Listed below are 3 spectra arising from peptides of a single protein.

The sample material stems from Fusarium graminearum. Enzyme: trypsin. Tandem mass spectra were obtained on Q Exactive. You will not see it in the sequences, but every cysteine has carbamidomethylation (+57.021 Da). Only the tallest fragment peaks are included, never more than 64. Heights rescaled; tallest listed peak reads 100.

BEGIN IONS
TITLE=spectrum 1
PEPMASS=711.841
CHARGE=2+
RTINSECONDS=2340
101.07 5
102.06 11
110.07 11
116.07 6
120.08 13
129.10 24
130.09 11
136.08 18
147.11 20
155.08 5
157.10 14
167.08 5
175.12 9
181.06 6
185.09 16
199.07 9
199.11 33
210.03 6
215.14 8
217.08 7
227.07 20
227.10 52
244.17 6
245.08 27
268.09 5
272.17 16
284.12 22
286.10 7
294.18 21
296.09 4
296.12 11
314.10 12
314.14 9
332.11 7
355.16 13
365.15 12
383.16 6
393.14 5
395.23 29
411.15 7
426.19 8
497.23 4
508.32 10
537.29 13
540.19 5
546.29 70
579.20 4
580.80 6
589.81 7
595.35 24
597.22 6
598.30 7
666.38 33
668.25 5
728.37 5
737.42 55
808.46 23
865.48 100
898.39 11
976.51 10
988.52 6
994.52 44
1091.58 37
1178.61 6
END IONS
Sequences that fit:
1. EDSPEGAAASLTFK, 99%
Explained peaks:
102.06	a1
120.08	imm(F)
129.10	y1-H2O
130.09	y1-NH3
147.11	y1
157.10	internal SP-CO
167.08	internal SP-H2O
185.09	internal SP
199.11	internal PE-CO
215.14	internal LT
217.08	a2
227.07	b2-H2O
227.10	internal PE
245.08	b2
284.12	internal PEG
294.18	y2
296.12	internal SPE-H2O
314.10	b3-H2O
314.14	internal SPE
332.11	b3
355.16	internal PEGA
395.23	y3
411.15	b4-H2O
508.32	y4
537.29	y11-H2O^2
540.19	b5-H2O
546.29	y11^2
580.80	y12-H2O^2
589.81	y12^2
595.35	y5
597.22	b6-H2O
666.38	y6
668.25	b7-H2O
737.42	y7
808.46	y8
865.48	y9
976.51	y10-H2O
994.52	y10
1091.58	y11
1178.61	y12

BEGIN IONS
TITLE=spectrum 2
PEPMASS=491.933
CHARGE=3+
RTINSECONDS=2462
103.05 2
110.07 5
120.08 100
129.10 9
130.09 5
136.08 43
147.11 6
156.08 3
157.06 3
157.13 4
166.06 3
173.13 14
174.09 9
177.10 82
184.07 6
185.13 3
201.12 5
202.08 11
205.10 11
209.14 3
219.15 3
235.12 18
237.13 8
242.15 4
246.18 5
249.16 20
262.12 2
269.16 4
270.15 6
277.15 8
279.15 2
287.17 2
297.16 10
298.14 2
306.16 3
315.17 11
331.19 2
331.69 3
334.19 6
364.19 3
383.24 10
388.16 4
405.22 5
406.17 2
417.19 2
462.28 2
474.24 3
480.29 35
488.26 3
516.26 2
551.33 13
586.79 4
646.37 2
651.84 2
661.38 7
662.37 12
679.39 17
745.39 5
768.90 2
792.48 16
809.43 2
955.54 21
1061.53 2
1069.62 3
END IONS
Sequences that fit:
1. GFNSIYLQAPHVK, 99%
Explained peaks:
110.07	imm(H)
120.08	imm(F)
129.10	y1-H2O
130.09	y1-NH3
136.08	imm(Y)
147.11	y1
173.13	internal SI-CO
174.09	internal NS-CO
177.10	a2
184.07	internal NS-H2O
201.12	internal SI
202.08	internal NS
205.10	b2
209.14	internal HV-CO
235.12	internal PH
237.13	internal HV
242.15	internal LQ
246.18	y2
249.16	internal IY-CO
262.12	internal FN
277.15	internal IY
297.16	internal QAP
306.16	internal APH
315.17	internal NSI
331.69	y6-NH3^2
334.19	internal PHV
364.19	internal SIY
383.24	y3
388.16	b4-H2O
406.17	b4
462.28	y4-H2O
480.29	y4
551.33	y5
662.37	y6-NH3
679.39	y6
792.48	y7
955.54	y8

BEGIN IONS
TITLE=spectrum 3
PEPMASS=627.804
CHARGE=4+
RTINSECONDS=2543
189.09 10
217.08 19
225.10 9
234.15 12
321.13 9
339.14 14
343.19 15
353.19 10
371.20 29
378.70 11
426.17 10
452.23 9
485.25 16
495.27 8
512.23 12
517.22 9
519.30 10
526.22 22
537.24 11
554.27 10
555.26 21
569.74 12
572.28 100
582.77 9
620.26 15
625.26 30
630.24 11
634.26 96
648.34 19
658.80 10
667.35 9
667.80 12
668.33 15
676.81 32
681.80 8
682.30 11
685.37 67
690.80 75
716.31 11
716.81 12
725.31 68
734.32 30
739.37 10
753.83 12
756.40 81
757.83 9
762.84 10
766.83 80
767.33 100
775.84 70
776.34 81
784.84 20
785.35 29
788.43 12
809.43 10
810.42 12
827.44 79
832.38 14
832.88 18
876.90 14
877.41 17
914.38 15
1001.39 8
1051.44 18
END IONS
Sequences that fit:
1. TDFEHHFHSEISTIAALSNHSK, 99%
Explained peaks:
189.09	a2
217.08	b2
225.10	internal HS
234.15	y2
321.13	internal SNH-H2O
339.14	internal SNH
343.19	y6^2
353.19	y3-H2O
371.20	y3
378.70	y7^2
426.17	internal SNHS
452.23	internal LSNH
485.25	y4
526.22	b8^2
554.27	y5-H2O
555.26	y5-NH3
569.74	b9^2
572.28	y5
625.26	b10-H2O^2
634.26	b10^2
667.35	y6-H2O
681.80	b11-H2O^2
682.30	b11-H2O^2 iso1
685.37	y6
690.80	b11^2
725.31	b12-H2O^2
734.32	b12^2
739.37	y7-NH3
756.40	y7
775.84	b13-H2O^2
776.34	b13-H2O^2 iso1
784.84	b13^2
785.35	b13^2 iso1
809.43	y8-H2O
810.42	y8-NH3
827.44	y8
832.38	b14-H2O^2
832.88	b14-H2O^2 iso1
876.90	b15^2
877.41	b15^2 iso1
914.38	b7
1051.44	b8

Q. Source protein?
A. Hemerythrin-like domain-containing protein (FUG_LOCUS258146, A0A2H3HNF6, Gibberella zeae).

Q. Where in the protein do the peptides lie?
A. GFNSIYLQAPHVK (78-90), TDFEHHFHSEISTIAALSNHSK (177-198), EDSPEGAAASLTFK (202-215).

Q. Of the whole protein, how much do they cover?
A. 49 of the 295 residues, or 17%.